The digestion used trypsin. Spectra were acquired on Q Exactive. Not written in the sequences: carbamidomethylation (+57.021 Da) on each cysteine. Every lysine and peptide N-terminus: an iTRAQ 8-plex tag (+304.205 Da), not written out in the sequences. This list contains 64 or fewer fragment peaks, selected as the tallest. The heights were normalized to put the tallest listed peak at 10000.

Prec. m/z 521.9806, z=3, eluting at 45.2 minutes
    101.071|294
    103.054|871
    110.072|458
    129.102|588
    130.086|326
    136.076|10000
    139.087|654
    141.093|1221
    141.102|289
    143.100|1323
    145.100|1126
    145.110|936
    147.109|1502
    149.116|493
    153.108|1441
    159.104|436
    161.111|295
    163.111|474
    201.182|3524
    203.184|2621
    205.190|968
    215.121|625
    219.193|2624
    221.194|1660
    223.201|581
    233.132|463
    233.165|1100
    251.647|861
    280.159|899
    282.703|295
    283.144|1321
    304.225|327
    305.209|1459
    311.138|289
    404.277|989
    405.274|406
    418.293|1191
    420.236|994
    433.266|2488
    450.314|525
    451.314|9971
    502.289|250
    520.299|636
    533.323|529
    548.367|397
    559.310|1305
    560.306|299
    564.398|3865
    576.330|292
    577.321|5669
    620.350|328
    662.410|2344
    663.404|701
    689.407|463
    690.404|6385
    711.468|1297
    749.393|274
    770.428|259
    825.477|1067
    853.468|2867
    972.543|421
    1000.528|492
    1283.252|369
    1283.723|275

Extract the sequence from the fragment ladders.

The neutral mass of the precursor (m/z 521.9806, 3+) is 1562.920 Da.

y ions in order from the C-terminus, measured from water plus a proton (19.018):
y1 451.314: +432.296 = K(+304.21)
y2 564.398: +113.084 = L/I
y3 711.468: +147.070 = F
Final y -> MH+: 852.46 = a stretch that the mass alone does not identify

b series, N-terminal residue first, counted from a proton (1.007):
b1 433.266: +432.259 = Q with the terminal +304.21
b2 520.299: +87.033 = S
b3 577.321: +57.022 = G
b4 690.404: +113.083 = L/I
b5 853.468: +163.064 = Y
b6 1000.528: +147.060 = F
MH+ less water exceeds the last b ion by 545.39, corresponding to a gap that fits K(+304.21) + L/I (order open)

The matched peptide reads QSGLYFIK and has a calculated mass of 1562.928 Da. These steps cannot tell L from I.

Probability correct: 0.99
Peak identities:
* 136.076 = immonium Y
* 451.314 = y1
* 690.404 = b4
* 577.321 = b3
* 564.398 = y2
* 853.468 = b5
* 433.266 = b1
* 662.410 = a4
* 305.209 = tag ion
* 283.144 = internal YF-CO
* 559.310 = b3-H2O
* 711.468 = y3
* 825.477 = a5
* 520.299 = b2
* 1000.528 = b6
* 972.543 = a6
* 405.274 = a1
* 282.703 = y2 2+
* 101.071 = immonium Q
* 311.138 = internal YF
* 502.289 = b2-H2O